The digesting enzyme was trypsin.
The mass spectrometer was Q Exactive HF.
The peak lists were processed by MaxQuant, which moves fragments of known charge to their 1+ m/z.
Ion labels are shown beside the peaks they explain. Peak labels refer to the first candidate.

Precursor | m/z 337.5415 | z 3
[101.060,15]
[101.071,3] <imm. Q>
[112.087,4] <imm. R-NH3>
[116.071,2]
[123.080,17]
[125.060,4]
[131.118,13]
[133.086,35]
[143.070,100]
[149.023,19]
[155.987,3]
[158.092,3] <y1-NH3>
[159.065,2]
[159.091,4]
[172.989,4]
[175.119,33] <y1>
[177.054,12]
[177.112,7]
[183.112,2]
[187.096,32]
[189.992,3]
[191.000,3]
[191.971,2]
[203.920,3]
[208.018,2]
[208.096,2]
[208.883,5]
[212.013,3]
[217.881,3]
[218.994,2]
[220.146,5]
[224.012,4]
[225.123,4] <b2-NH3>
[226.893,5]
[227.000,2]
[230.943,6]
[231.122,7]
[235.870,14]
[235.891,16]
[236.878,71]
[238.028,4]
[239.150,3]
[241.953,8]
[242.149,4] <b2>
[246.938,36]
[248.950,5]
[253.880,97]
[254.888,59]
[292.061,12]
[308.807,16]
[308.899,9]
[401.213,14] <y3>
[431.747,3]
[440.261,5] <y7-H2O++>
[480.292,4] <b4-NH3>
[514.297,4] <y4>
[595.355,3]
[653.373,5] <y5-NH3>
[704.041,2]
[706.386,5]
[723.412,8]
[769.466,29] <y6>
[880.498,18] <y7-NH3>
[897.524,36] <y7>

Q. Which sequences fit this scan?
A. LQVRLPER
Conf.: high, 99%